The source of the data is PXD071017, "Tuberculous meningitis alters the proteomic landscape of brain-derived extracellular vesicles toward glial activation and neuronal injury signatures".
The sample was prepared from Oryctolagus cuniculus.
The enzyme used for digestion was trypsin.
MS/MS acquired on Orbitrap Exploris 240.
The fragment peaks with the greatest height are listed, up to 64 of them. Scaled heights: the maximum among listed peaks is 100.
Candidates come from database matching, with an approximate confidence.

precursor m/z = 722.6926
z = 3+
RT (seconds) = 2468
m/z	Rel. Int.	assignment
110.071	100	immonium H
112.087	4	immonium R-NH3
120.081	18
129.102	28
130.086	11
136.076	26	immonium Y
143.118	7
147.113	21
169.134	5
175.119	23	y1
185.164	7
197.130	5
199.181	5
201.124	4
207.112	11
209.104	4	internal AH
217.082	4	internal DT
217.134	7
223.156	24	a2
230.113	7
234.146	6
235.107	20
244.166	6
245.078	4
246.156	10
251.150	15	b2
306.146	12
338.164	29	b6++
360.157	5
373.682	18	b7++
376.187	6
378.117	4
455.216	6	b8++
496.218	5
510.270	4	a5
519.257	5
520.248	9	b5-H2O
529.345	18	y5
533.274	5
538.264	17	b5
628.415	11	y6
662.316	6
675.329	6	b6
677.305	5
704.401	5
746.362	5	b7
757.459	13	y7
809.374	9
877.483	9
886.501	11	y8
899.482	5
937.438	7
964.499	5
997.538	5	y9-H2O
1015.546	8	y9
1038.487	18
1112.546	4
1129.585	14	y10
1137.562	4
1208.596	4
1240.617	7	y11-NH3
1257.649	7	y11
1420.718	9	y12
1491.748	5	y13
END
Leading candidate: HIDTAHAYQNEEEVGLAIR [0.99]
PTMs: none | Calculated monoisotopic mass: 2165.0501 Da | Precursor mass error: +2.7 ppm | Protein match: NADP-dependent oxidoreductase domain-containing protein (PGER4, G1SME6)
Apparently also in the isolation window: YAAVTQFEATDAR (2+, m/z 721.85): b2 235.107 | y2 246.156 | b3 306.146 | y6 662.316 | y8 937.438 | y9 1038.487 | y10 1137.562 | y11 1208.596